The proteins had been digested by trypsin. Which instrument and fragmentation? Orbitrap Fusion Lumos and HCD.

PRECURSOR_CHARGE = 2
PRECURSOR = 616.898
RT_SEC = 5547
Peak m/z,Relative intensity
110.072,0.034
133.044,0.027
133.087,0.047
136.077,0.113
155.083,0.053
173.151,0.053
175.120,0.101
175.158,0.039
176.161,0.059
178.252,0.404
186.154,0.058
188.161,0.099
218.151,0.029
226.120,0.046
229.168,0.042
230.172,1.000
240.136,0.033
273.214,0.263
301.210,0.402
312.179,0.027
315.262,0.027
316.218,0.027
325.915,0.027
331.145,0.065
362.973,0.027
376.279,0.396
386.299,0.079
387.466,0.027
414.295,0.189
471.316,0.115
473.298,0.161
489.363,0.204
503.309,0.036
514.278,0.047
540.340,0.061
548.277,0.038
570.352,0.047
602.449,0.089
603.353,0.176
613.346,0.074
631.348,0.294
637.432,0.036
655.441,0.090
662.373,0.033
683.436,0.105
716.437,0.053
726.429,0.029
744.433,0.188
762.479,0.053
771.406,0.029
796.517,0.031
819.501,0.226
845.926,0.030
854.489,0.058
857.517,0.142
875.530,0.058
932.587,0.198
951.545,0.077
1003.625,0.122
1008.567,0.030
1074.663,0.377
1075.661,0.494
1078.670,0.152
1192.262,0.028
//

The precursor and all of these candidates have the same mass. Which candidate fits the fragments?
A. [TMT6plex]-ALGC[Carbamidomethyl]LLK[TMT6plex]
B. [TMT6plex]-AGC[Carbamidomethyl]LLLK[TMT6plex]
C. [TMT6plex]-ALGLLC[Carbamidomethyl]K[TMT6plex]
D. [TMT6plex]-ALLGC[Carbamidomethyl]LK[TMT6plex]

(A)
Matching b and y ions: 12 for A, 8 for B, 8 for C and 8 for D.

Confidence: 99%
Fragment assignments: y1 = 376.28, y2 = 489.36, y3 = 602.45, y4 = 762.48, y5 = 819.50, y6 = 932.59, b1 = 301.21, b2 = 414.30, b3 = 471.32, b4 = 631.35, b5 = 744.43, b6 = 857.52, b5-18 = 726.43, a1 = 273.21, a2 = 386.30, a4 = 603.35, a5 = 716.44, internal LGC[Carbamidomethyl] = 331.15, imm(C(cam)) = 133.04, cleaved tag = 230.17